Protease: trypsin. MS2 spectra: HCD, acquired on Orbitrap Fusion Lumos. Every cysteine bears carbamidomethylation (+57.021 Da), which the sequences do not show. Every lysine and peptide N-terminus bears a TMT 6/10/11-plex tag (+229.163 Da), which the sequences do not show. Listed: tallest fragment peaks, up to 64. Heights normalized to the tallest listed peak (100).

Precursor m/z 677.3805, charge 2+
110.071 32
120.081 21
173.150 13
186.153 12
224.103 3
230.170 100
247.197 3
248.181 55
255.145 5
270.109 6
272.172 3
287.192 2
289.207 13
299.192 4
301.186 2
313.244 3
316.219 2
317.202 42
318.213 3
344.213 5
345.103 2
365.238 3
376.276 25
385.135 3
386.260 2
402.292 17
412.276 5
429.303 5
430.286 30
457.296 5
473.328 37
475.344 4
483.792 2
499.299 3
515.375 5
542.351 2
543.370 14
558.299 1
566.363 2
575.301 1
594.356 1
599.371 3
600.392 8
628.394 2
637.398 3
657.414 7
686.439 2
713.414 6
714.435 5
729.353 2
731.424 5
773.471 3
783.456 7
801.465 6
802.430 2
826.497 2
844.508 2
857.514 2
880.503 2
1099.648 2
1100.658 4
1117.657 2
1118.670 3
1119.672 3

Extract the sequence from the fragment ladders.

The precursor at m/z 677.3805, charge 2+, has a neutral mass of 1352.746 Da.

Start at 1.007 (a proton) and follow the b series from the N-terminus:
b1 317.202: +316.195 = S with the terminal +229.16
b2 430.286: +113.084 = L/I
b3 543.370: +113.084 = L/I
b4 600.392: +57.022 = G
b5 657.414: +57.022 = G
b6 714.435: +57.021 = G
Remaining mass between the last b ion and MH+ - H2O: 621.31 = a gap that this step does not resolve

Reading, N- to C-terminus: SLLGGG[gap 621.31] (unresolved stretches are given as masses). Any L could be I.

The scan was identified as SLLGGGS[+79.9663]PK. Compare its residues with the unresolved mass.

S[+79.9663]PK[+229.1629] weighs 621.309, for the gap of 621.31.
The peptide's calculated mass is 1352.747 Da.

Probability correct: 0.99
Explained peaks: 230.170 (tag ion); 317.202 (b1); 473.328 (y2); 430.286 (b2); 376.276 (y1); 402.292 (a2); 543.370 (b3); 289.207 (a1); 600.392 (b4); 657.414 (b5); 783.456 (b7-H3PO4); 713.414 (y6-H3PO4); 714.435 (b6); 412.276 (b2-H2O); 515.375 (a3); 599.371 (y4-H3PO4); 826.497 (y7-H3PO4); 686.439 (a6); 542.351 (y3-H3PO4); 628.394 (precursor-H3PO4++); 880.503 (b8-H3PO4)